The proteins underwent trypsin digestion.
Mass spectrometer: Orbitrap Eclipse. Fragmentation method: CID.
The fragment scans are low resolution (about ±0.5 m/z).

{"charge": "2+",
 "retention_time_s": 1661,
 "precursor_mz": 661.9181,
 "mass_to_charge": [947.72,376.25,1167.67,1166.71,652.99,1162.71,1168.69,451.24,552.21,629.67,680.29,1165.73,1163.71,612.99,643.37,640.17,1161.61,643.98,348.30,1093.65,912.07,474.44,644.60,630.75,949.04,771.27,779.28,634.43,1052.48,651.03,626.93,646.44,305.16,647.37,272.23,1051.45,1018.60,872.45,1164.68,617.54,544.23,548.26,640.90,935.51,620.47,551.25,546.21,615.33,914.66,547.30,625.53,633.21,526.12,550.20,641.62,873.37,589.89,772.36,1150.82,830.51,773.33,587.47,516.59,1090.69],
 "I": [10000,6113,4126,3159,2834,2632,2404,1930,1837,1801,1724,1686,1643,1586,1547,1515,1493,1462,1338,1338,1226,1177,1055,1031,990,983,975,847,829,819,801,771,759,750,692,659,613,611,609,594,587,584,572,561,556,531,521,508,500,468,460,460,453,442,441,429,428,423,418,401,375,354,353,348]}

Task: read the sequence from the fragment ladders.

Precursor m/z = 661.9181, charge = 2+, neutral mass = 1321.822 Da.

The y-ion series, read from the C-terminus, with a start of 19.018 (water plus a proton):
y1 451.24: +432.22 = K(+304.21)
y2 552.21: +100.97 = T
y3 680.29: +128.08 = Q
y4 779.28: +98.99 = V
y6 947.72: +168.44 = perhaps A + P (order unknown)
The last y ion falls 375.11 short of MH+, which corresponds to A with the terminal +304.21

For the b series, read from the N-terminus and start from a proton (1.007):
b1 376.25: +375.24 = A with the terminal +304.21
b3 544.23: +167.98 = perhaps A + P (order unknown)
b4 643.37: +99.14 = V
b5 771.27: +127.90 = Q
b6 872.45: +101.18 = T
The last b ion falls 432.37 short of MH+ minus water, which corresponds to K(+304.21)

Reading, N- to C-terminus: (+304.21)-A[167.98]VQTK(+304.21) (unresolved stretches are given as masses).

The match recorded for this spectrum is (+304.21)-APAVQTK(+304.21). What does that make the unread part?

167.98 Da is PA, whose residues add up to 168.090.
Calculated mass 1321.821 Da; observed 1321.822 Da.

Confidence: highly likely
What each peak is:
947.72 → y6
376.25 → b1
652.99 → precursor-H2O^2
451.24 → y1
552.21 → y2
680.29 → y3
643.37 → b4
348.30 → a1
474.44 → y6^2
771.27 → b5
779.28 → y4
872.45 → b6
544.23 → b3
615.33 → a4
873.37 → b6 M+1
772.36 → b5 M+1